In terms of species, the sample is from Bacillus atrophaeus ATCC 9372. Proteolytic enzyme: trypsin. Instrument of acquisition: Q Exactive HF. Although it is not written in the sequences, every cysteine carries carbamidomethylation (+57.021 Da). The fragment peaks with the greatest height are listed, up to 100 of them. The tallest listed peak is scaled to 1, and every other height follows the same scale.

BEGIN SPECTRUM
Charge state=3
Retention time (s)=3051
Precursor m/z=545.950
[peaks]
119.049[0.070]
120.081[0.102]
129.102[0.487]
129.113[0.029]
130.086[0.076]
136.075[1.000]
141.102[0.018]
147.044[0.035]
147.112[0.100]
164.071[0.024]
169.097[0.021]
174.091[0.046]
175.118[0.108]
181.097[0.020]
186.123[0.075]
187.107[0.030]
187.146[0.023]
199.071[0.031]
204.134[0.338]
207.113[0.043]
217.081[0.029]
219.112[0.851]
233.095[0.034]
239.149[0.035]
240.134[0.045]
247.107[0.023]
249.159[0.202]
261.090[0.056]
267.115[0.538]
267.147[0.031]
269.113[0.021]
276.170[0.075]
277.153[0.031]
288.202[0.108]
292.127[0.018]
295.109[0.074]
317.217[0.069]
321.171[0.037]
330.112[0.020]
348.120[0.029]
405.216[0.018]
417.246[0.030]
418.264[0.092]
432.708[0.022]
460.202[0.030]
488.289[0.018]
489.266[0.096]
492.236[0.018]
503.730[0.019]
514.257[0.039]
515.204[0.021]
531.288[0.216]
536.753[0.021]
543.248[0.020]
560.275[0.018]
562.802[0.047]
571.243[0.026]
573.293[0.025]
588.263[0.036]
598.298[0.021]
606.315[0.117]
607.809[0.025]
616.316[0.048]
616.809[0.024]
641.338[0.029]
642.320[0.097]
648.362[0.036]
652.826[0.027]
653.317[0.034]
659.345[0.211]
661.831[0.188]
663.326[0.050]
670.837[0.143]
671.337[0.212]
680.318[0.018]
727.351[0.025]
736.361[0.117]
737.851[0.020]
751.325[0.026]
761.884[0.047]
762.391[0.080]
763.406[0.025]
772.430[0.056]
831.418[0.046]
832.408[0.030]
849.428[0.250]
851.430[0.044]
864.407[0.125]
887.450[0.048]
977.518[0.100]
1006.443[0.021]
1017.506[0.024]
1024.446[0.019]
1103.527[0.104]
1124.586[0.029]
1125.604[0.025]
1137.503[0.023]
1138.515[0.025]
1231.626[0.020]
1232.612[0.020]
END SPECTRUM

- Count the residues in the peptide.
  Peptide length = 13 residues.

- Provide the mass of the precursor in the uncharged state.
  Mass (neutral) 1634.828 Da, computed as (m/z − 1.00728) × 3.

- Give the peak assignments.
  136.08 is Imm-Y | 531.29 is y4+ | 671.34 is y11-H2O++ | 659.35 is y5+ | 249.16 is a2+ | 864.41 is b7+ | 175.12 is y1+ | 288.20 is y2+ | 1103.53 is y9+ | 642.32 is y5-NH3+ | 762.39 is y12++ isotope | 772.43 is y6+ | 887.45 is y7+ | 616.32 is y10++ | 761.88 is y12++ | 514.26 is y4-NH3+ | 321.17 is y5-H2O++ | 277.15 is b2+ | 417.25 is y3+ | 460.20 is KSED internal | 641.34 is y5-H2O+ | 129.11 is Imm-R | 607.81 is y10-NH3++ | 432.71 is b7++ | 1231.63 is y10+ | 405.22 is b3+

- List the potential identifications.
  LYQKSEDIQNELR
Confidence in the match: 99%
Other candidates: none close
Likely interfering peptide: YMESFKSNTETIGK (3+, m/z 545.60): 147.11 is y1+ | 204.13 is y2+ | 295.11 is b2+ | 317.22 is y3+ | 418.26 is y4+ | 849.43 is y8+ | 977.52 is y9+ | 1124.59 is y10+